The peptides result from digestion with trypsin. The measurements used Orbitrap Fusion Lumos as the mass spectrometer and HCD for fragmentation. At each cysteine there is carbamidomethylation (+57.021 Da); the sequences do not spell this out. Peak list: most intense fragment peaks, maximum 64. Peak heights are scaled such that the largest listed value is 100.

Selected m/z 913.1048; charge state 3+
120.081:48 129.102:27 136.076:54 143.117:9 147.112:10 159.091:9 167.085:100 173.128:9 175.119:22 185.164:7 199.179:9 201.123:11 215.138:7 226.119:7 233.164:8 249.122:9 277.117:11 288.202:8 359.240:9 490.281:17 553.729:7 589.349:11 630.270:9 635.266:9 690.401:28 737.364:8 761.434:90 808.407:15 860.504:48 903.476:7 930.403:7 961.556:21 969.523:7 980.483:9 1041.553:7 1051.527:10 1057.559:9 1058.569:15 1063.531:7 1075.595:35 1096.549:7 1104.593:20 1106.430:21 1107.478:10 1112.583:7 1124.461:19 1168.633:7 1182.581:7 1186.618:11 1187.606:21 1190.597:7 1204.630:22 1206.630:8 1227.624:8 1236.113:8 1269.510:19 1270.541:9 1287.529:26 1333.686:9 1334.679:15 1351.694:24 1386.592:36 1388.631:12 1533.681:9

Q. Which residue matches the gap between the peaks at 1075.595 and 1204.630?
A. The observed gap, 129.035, agrees with the residue mass of glutamate (E), 129.043.

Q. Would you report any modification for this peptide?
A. Nope.

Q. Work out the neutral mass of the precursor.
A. The calculation (m/z − 1.00728) × 3 returns 2736.293 Da.

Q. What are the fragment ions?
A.
175.119 → y1
288.202 → y2
359.240 → y3
490.281 → y4
589.349 → y5
690.401 → y6
761.434 → y7
860.504 → y8
961.556 → y9
1075.595 → y10
1204.630 → y11
1351.694 → y12
1124.461 → b10
1287.529 → b11
1386.592 → b12
1533.681 → b13
1058.569 → y10-NH3
1186.618 → y11-H2O
1187.606 → y11-NH3
1333.686 → y12-H2O
1334.679 → y12-NH3
553.729 → b10-H2O++
1269.510 → b11-H2O
635.266 → b11-H2O++
930.403 → b16-H2O++
173.128 → internal-TV-CO
201.123 → internal-TV
249.122 → internal-FE-CO
277.117 → internal-FE
120.081 → F immonium
136.076 → Y immonium

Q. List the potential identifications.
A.
  YNYHLDSSGSYVFENTVATVMALR, probability 99%